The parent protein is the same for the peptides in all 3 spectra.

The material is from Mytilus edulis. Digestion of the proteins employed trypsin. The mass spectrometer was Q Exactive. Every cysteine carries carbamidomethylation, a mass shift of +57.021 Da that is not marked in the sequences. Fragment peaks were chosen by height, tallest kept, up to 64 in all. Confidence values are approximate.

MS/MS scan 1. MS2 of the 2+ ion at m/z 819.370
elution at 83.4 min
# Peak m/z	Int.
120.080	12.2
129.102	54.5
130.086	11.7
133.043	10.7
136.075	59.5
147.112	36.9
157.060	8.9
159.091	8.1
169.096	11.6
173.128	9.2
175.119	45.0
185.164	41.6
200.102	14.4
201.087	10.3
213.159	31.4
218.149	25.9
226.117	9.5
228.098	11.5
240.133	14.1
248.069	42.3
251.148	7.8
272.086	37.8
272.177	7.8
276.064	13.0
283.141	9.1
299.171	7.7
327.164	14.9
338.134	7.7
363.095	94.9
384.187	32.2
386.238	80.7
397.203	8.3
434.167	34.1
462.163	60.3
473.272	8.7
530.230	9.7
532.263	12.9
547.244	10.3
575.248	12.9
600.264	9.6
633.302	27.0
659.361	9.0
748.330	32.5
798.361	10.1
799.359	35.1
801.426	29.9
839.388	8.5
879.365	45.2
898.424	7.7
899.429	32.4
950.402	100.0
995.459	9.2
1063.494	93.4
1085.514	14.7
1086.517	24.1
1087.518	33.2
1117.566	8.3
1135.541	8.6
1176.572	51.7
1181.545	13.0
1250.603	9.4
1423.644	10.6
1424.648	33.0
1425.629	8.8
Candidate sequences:
- SCDVILAMDCSPAAK (secure, 99%)
Annotated peaks: y9 = 950.40; b3 = 363.10; y10 = 1063.49; y4 = 386.24; b4 = 462.16; y1-H2O = 129.10; y11 = 1176.57; y8 = 879.37; b2 = 248.07; internal-VI-CO = 185.16; y1 = 147.11; a4 = 434.17; y7 = 748.33; internal-VI = 213.16; y6 = 633.30; y2 = 218.15; internal-SPAA = 327.16; internal-PAA = 240.13; internal-CD = 276.06; b5 = 575.25; y1-NH3 = 130.09; internal-PA = 169.10; Imm-C(cam) = 133.04; y5 = 473.27

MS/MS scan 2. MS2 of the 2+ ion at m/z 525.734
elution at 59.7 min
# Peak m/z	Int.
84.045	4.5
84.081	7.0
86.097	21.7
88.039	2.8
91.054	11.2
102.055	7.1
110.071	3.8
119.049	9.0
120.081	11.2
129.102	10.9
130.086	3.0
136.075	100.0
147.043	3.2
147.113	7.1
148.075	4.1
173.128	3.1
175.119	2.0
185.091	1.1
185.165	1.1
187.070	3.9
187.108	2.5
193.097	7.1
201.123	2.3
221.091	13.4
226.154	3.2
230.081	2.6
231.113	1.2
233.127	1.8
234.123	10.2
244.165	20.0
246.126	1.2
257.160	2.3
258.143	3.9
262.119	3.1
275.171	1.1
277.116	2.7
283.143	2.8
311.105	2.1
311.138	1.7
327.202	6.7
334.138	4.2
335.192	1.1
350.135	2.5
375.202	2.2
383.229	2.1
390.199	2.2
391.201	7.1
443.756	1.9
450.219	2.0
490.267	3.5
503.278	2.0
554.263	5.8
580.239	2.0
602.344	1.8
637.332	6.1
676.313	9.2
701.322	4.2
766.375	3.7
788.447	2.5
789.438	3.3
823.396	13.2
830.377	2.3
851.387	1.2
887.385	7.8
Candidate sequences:
- YGEFYM[Oxidation]PK (secure, 99%)
Annotated peaks: Imm-Y = 136.08; y2 = 244.17; b2 = 221.09; y7-CH4SO = 823.40; Imm-F = 120.08; y1-H2O = 129.10; y7 = 887.39; y3 = 391.20; Imm-E = 102.06; a2 = 193.10; y1 = 147.11; Imm-K-NH3 = 84.08; y3-CH4SO = 327.20; y5-CH4SO = 637.33; y4 = 554.26; Imm-E-H2O = 84.05; internal-GEF = 334.14; y5 = 701.32; internal-GE = 187.07; y6-CH4SO = 766.38; y4-CH4SO = 490.27; y2-H2O = 226.15; y1-NH3 = 130.09; internal-FY-CO = 283.14; internal-EF = 277.12; b3 = 350.14; y6 = 830.38; internal-YM[Oxidation] = 311.11; internal-FY = 311.14

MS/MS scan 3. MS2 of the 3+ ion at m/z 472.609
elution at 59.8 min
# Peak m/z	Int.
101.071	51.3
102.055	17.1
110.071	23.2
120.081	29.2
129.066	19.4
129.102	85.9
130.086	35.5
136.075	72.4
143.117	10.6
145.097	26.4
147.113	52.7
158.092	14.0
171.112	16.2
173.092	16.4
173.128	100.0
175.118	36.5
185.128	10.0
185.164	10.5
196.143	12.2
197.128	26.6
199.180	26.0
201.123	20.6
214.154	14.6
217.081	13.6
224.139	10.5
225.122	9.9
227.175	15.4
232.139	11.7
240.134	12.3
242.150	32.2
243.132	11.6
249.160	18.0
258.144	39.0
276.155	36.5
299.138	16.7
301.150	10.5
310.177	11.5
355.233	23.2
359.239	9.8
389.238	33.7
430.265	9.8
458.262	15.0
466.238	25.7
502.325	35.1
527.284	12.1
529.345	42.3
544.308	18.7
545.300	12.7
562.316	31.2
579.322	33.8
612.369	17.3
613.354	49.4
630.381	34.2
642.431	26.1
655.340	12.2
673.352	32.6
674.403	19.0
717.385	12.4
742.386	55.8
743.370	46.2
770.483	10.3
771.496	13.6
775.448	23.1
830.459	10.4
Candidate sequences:
- KISESQIQLLEK (secure, 99%)
Annotated peaks: y1-H2O = 129.10; y1 = 147.11; Imm-Q = 101.07; y5-NH3 = 613.35; y2-H2O = 258.14; y2 = 276.16; y1-NH3 = 130.09; y4 = 502.33; y5 = 630.38; y3 = 389.24; b6 = 673.35; b10-NH3 2+ = 562.32; internal-IQL = 355.23; y9 2+ = 544.31; y5-H2O = 612.37; Imm-E = 102.06; b4 = 458.26; b5 = 545.30; b6-H2O = 655.34; b5-H2O = 527.28; a4 = 430.27

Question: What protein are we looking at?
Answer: Vitellogenin (MEDL_8662, A0A8S3QDI8).